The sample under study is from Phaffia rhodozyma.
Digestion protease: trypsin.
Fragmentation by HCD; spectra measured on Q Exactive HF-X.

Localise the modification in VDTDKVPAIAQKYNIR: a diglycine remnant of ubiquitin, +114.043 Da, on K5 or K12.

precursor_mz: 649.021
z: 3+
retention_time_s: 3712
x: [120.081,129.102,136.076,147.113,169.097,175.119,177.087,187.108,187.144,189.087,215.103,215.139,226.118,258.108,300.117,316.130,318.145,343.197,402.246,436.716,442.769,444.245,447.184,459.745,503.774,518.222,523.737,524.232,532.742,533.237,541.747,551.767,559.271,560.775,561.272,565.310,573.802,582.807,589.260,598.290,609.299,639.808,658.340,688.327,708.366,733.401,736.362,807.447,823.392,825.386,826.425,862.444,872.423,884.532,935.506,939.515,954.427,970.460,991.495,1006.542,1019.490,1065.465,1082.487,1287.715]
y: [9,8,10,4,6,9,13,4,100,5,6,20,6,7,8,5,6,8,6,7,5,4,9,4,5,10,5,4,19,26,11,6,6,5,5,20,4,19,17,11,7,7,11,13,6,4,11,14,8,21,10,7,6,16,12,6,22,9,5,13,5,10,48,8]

The location is K12: VDTDKVPAIAQK[+114.0429]YNIR. The ion evidence from y5 at 807.447, y6 at 935.506 and y7 at 1006.542 matches a modified K12 and not a modification on K5.

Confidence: near certain, 99%
Fragment ions: 175.119 (y1); 402.246 (y3); 565.310 (y4); 807.447 (y5); 935.506 (y6); 1006.542 (y7); 503.774 (y7 2+); 1287.715 (y10); 215.103 (b2); 559.271 (b5); 658.340 (b6); 826.425 (b8); 939.515 (b9); 459.745 (y6-NH3 2+); 187.108 (a2); 136.076 (imm Y)